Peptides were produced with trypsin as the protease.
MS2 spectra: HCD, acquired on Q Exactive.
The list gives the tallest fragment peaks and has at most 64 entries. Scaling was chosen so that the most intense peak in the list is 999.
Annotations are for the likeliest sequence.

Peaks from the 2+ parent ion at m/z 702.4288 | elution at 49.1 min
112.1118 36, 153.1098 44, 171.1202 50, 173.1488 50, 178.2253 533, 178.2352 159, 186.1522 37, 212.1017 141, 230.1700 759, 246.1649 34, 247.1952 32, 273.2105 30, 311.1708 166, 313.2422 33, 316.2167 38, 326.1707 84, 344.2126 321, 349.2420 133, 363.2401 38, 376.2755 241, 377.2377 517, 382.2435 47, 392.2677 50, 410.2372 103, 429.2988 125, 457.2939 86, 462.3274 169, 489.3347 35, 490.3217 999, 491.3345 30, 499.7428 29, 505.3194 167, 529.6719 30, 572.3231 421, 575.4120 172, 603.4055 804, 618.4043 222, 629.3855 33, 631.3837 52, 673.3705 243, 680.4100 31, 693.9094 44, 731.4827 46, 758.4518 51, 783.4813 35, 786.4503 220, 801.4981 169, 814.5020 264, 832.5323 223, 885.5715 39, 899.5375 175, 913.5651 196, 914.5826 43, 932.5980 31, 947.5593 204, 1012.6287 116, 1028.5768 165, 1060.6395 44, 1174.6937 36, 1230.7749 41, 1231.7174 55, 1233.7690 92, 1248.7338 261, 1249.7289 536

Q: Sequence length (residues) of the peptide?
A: 8 residues long.

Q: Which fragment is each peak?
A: y1 (376.2755) | y2 (505.3194) | y3 (618.4043) | y4 (731.4827) | y5 (832.5323) | y6 (947.5593) | y7 (1060.6395) | b1 (344.2126) | b2 (457.2939) | b3 (572.3231) | b4 (673.3705) | b5 (786.4503) | b6 (899.5375) | b7 (1028.5768) | a1 (316.2167) | a2 (429.2988) | p-NH3²⁺ (693.9094) | whole tag (230.1700)

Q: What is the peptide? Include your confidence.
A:
#1 [+229.1629]-NIDTILEK[+229.1629] 0.99

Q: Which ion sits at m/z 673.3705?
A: m/z 673.3705 is b4: the first 4 residues (NIDT), charge 1+.

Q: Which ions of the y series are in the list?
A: y1, y2, y3, y4, y5, y6 and y7.

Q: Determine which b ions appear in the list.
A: b1, b2, b3, b4, b5, b6 and b7.